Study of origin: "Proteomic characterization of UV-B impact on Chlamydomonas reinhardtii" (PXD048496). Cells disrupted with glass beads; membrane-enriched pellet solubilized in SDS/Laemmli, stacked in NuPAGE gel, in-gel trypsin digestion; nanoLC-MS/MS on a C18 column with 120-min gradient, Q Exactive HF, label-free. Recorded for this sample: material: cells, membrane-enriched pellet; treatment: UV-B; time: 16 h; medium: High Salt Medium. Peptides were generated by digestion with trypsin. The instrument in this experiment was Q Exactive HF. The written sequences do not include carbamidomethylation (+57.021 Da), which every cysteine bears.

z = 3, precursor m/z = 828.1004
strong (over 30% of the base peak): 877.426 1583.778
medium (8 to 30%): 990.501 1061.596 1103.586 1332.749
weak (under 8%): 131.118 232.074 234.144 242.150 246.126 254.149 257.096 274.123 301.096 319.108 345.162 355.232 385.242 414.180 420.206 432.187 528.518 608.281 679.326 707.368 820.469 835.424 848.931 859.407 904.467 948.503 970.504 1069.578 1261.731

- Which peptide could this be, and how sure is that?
  ICASILQLLDDHLIPTASTGESK, 99%

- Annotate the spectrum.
  y9 (877.426); y15 (1583.778); y10 (990.501); y11 (1103.586); y20++ (1069.578); y6 (608.281); y9-H2O (859.407); b4-H2O (414.180); y7 (679.326); b2 (274.123); y17-NH3++ (904.467); y16++ (848.931); b4 (432.187); y2 (234.144); y4 (420.206); internal ILQ (355.232); b3 (345.162); internal ASIL (385.242); a2 (246.126); internal LQ (242.150); internal CA (232.074)

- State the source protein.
  14-3-3-like protein (P52908), residues 99 to 121.

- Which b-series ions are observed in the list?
  b2, b3 and b4.